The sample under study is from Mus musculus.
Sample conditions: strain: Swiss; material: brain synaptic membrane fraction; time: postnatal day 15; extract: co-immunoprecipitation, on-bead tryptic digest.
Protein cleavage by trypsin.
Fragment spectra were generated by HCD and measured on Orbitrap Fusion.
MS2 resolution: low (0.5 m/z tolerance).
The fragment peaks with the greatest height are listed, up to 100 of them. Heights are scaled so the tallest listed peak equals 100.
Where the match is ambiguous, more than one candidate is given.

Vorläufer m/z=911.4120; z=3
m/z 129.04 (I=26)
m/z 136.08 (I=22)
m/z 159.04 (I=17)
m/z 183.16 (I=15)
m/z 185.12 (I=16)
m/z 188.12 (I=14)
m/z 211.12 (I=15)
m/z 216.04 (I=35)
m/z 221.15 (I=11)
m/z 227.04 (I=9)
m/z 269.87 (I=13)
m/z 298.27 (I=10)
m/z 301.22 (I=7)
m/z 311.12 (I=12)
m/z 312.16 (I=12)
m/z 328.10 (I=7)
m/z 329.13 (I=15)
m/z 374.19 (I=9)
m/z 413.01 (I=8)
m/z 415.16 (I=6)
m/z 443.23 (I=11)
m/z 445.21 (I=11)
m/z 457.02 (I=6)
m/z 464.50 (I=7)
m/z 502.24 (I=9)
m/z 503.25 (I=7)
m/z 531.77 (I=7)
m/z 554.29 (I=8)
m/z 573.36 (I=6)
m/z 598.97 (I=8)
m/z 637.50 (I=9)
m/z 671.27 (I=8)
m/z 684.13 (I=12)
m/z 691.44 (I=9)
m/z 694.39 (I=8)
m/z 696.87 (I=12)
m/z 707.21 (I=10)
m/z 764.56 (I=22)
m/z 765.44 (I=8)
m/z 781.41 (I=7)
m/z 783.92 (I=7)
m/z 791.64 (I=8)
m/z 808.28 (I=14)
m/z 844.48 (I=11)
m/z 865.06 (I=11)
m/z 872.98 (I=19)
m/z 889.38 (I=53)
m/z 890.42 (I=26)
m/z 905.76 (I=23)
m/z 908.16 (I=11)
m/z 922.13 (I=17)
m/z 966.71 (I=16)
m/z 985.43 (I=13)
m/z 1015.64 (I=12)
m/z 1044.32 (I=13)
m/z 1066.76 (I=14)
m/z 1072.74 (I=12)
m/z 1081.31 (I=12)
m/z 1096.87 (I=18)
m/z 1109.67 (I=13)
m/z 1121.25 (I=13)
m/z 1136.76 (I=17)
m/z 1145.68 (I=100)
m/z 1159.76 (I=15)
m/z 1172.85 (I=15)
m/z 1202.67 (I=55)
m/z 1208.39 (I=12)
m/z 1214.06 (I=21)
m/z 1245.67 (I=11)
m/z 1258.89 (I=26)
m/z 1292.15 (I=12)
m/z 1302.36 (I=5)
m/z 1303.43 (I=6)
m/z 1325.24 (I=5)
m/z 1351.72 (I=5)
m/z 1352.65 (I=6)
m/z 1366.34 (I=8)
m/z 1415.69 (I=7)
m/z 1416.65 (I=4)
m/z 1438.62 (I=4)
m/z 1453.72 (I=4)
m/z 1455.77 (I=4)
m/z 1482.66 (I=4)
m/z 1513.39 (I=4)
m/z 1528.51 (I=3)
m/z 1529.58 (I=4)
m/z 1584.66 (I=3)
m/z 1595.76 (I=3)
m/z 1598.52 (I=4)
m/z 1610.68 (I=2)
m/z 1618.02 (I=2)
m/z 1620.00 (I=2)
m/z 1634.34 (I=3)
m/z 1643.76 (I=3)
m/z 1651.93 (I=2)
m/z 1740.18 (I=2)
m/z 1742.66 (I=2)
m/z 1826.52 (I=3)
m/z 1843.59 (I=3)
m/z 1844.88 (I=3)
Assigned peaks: 1202.67 [y12] | 1145.68 [y22²⁺] | 216.04 [b2 +QS] | 1618.02 [b15] | 922.13 [b17²⁺ +PQ] | 1136.76 [b22²⁺] | 443.23 [y4-H2O] | 328.10 [b3-NH3] | 188.12 [a2]
Likeliest peptide: QSEPNSM[+15.9949]DKNGQVVSPQSAPACAENK [0.65]; none of these [0.35]
Observed mass: 2731.214 Da